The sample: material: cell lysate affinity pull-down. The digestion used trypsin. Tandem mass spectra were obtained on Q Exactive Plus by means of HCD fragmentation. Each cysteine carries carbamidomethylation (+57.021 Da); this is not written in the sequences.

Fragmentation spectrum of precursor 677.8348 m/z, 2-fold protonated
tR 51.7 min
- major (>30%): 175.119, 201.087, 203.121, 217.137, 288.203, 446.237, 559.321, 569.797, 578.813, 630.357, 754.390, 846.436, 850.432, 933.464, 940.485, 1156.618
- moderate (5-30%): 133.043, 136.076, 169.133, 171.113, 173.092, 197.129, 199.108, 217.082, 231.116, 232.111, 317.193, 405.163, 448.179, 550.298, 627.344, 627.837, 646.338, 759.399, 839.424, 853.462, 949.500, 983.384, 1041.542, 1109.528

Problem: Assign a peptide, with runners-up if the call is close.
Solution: ESPTSVGFFN[Deamidated]LR (confidence 0.99)

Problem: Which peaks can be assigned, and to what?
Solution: 175.119 is y1, 288.203 is y2, 550.298 is y4, 754.390 is y6, 853.462 is y7, 940.485 is y8, 1041.542 is y9, 569.797 is y10 2+, 217.082 is b2

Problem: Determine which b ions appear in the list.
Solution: b2.

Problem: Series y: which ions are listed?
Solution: y1, y2, y4, y6, y7, y8, y9 and y10.

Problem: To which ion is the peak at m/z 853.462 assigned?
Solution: That peak, m/z 853.462, is y7: the last 7 residues (VGFFNLR), charge 1+.